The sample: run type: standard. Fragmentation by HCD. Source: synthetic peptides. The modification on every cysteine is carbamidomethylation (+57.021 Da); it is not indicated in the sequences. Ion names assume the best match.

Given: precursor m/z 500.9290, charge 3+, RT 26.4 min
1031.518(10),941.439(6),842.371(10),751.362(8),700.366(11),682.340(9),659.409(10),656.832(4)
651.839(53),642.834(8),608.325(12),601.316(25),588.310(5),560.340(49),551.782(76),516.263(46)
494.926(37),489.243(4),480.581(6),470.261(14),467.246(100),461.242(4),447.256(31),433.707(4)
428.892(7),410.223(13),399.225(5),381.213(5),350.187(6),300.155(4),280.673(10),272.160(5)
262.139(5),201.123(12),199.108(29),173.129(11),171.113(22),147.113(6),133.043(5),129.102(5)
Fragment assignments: 129.102 -> y1-H2O; 133.043 -> immonium C(cam); 147.113 -> y1; 171.113 -> a2; 173.129 -> internal TV-CO; 199.108 -> b2; 201.123 -> internal TV; 262.139 -> y2; 272.160 -> a3; 280.673 -> y5++; 300.155 -> b3; 381.213 -> b4-H2O; 399.225 -> b4; 410.223 -> y7++; 447.256 -> y4; 467.246 -> y13+++; 470.261 -> b5; 494.926 -> precursor-H2O+++; 516.263 -> y9++; 551.782 -> y10++; 560.340 -> y5; 601.316 -> y11++; 642.834 -> y12-H2O++; 651.839 -> y12++; 659.409 -> y6; 682.340 -> b7; 700.366 -> y13++; 842.371 -> b8; 941.439 -> b9; 1031.518 -> y9
Sequences that fit: {"TPTVAPDCVIGKDK": 0.99}
PTMs: only the fixed ones
Elemental formula: C64H109N17O22S
Theoretical neutral mass: 1499.7654 Da
Mass error: -0.1 ppm
Backbone bonds with an ion: 11 of 13